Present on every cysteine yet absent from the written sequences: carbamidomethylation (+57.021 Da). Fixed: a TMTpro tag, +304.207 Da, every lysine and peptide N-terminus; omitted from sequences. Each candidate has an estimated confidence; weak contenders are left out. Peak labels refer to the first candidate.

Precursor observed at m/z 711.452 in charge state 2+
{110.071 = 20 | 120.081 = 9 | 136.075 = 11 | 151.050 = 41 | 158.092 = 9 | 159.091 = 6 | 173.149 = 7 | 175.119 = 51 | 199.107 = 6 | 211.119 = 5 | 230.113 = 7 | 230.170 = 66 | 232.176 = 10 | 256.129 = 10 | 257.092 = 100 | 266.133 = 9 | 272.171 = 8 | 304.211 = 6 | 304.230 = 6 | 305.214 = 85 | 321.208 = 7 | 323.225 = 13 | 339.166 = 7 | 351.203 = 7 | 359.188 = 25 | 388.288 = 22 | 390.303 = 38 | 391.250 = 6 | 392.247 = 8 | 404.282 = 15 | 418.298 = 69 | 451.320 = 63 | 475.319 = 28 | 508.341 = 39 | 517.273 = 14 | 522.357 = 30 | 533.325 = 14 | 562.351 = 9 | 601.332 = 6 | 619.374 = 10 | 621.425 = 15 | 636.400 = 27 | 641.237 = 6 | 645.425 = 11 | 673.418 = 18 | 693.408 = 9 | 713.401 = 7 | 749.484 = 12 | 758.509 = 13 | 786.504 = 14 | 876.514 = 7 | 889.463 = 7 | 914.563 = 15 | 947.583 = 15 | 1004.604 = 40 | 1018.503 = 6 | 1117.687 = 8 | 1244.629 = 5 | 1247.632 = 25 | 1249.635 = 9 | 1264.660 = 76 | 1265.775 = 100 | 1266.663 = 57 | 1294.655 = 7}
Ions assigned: {"y1 +K": 451.320, "y2 +G": 508.341, "y3 +Q": 636.400, "y4 +L": 749.484, "y6 +PT": 947.583, "y7 +G": 1004.604, "b1 +L": 418.298, "b2 +G": 475.319, "b4 +PT": 673.418, "b5 +L": 786.504, "b6 +Q": 914.563, "y3-NH3": 619.374, "a1": 390.303, "a4": 645.425, "a5": 758.509, "int(GPT)": 256.129, "cleaved tag": 305.214}
Candidate peptides:
1. LGPTLQGK (99%)
Chemical formula: C52[13C]14H114N12[15N]4O17
Theoretical neutral mass: 1420.8899 Da
Intensity explained: 36%
Cleavages seen: 6 of 7
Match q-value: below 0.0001
Observed mass: 1420.889 Da
Residues whose order the peaks leave open: P3-T4

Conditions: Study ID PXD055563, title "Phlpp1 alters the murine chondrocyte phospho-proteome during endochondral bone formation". The sample material stems from Mus musculus. Enzymatic digestion was performed using trypsin. Instrument used: Orbitrap Fusion Lumos.